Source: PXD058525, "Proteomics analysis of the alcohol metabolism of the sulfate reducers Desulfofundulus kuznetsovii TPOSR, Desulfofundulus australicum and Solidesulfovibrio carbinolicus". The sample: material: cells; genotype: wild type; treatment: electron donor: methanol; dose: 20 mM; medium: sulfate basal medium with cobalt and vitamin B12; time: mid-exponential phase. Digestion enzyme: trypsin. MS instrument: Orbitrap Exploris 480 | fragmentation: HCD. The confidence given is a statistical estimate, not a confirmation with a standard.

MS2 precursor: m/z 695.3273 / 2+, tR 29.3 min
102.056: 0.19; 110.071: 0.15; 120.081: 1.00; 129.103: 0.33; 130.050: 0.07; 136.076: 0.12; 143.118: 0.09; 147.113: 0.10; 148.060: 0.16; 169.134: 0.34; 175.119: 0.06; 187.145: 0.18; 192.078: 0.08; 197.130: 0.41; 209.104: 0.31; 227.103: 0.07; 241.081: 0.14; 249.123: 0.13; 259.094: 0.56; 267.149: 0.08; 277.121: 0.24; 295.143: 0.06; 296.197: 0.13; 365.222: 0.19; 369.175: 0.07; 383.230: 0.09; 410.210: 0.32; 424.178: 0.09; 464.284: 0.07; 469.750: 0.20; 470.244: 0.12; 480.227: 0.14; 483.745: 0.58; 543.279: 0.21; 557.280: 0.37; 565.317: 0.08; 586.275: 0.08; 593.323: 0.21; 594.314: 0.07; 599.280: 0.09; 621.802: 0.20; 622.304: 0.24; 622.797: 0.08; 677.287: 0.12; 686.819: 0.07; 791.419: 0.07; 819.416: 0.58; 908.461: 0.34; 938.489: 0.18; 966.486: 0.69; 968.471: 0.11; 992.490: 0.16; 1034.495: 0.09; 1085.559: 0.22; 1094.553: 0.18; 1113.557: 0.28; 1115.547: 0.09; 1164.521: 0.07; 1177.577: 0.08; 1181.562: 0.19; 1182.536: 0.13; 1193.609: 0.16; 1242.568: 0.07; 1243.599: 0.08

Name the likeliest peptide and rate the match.
AHDRLPEFFEE
Match probability: 99%

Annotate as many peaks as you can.
Imm-E = 102.056 | Imm-H = 110.071 | Imm-F = 120.081 | y1-H2O = 130.050 | y1 = 148.060 | b2 = 209.104 | internal-PE = 227.103 | internal-EF-CO = 249.123 | y2-H2O = 259.094 | internal-EF = 277.121 | b7^2 = 410.210 | y3 = 424.178 | b4 = 480.227 | b8^2 = 483.745 | b9^2 = 557.280 | b5 = 593.323 | b10^2 = 621.802 | b10^2 isotope = 622.304 | precursor-NH3^2 = 686.819 | a7 = 791.419 | b7 = 819.416 | a8 = 938.489 | b8 = 966.486 | a9 = 1085.559 | b9 = 1113.557 | y9-NH3 = 1164.521 | y9 = 1181.562

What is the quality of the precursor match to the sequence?
The mass error is +2.9 ppm, as the calculated m/z is 695.3253.

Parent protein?
Aldehyde ferredoxin oxidoreductase (C3Y92_00790, A0A4V0YQC8, Solidesulfovibrio carbinolicus), residues 543 to 553.